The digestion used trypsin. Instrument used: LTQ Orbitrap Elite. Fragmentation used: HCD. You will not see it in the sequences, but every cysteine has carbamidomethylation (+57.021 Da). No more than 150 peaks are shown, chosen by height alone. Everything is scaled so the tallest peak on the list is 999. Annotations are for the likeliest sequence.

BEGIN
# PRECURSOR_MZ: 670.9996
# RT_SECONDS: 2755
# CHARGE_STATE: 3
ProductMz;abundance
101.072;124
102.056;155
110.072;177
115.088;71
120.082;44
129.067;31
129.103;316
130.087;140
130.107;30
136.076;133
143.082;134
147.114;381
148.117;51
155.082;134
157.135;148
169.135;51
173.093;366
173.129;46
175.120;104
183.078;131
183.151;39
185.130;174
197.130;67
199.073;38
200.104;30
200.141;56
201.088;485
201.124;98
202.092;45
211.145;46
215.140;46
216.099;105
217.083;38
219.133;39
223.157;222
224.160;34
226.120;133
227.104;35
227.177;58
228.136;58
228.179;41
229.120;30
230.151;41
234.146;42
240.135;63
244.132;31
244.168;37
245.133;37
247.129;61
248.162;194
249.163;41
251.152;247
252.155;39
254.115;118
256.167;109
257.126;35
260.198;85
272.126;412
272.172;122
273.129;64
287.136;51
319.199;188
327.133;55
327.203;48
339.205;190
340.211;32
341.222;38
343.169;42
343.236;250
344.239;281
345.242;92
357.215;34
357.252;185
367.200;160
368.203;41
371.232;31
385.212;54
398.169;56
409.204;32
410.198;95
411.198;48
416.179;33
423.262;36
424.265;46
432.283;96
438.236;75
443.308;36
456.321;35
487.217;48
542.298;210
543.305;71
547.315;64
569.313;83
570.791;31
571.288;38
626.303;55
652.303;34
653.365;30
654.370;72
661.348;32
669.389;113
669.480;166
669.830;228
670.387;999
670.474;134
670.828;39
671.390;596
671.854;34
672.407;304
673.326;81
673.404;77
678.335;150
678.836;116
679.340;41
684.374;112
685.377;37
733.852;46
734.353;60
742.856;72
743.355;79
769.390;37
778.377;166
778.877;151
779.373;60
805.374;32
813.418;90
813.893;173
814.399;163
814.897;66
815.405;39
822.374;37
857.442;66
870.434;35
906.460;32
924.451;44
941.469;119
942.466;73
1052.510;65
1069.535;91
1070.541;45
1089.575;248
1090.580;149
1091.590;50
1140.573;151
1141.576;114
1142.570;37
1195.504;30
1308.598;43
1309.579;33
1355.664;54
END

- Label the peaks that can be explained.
  101.072 (immonium Q), 102.056 (a1), 110.072 (immonium H), 115.088 (int AA-CO), 129.103 (y1-H2O), 130.087 (y1-NH3), 130.107 (y1-H2O isotope), 143.082 (int AA), 147.114 (y1), 148.117 (y1 isotope), 157.135 (int AL-CO), 173.093 (a2), 183.078 (b2-H2O), 185.130 (int AL), 199.073 (int ES-H2O), 200.104 (int QA), 201.088 (b2), 201.124 (int DI-CO), 202.092 (b2 isotope), 216.099 (int SQ), 217.083 (int ES), 229.120 (int DI), 230.151 (y2-H2O), 244.132 (a3), 248.162 (y2), 249.163 (y2 isotope), 254.115 (b3-H2O), 256.167 (int AAL), 257.126 (int QQ), 272.126 (b3), 273.129 (b3 isotope), 287.136 (int SQA), 319.199 (y3), 327.203 (int AALA), 357.215 (a4), 367.200 (b4-H2O), 368.203 (b4-H2O isotope), 385.212 (b4), 416.179 (int AESQ), 432.283 (y4), 438.236 (b5-H2O), 547.315 (y5), 570.791 (y10++), 571.288 (y10++ isotope), 626.303 (y11-NH3++), 678.335 (y12++), 678.836 (y12++ isotope), 679.340 (y12++ 2nd isotope), 684.374 (y6), 685.377 (y6 isotope), 733.852 (y13-H2O++), 734.353 (y13-H2O++ isotope), 742.856 (y13++), 743.355 (b8), 778.377 (y14++), 778.877 (y14++ isotope), 779.373 (y14++ 2nd isotope), 805.374 (y15-NH3++), 813.418 (y7), 813.893 (y15++), 814.399 (y15++ isotope), 814.897 (y15++ 2nd isotope), 815.405 (y15++ 3rd isotope), 870.434 (y16++), 924.451 (b10-H2O), 941.469 (y8), 942.466 (y8 isotope), 1052.510 (b11-H2O), 1069.535 (y9), 1070.541 (y9 isotope), 1140.573 (y10), 1141.576 (y10 isotope), 1142.570 (y10 2nd isotope), 1355.664 (y12)

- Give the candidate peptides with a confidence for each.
  * EAALAAESQAQQEHDIATK: near certain

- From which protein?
  Csh3p (CSH3, A0A1D8PLU5), residues 177 to 195.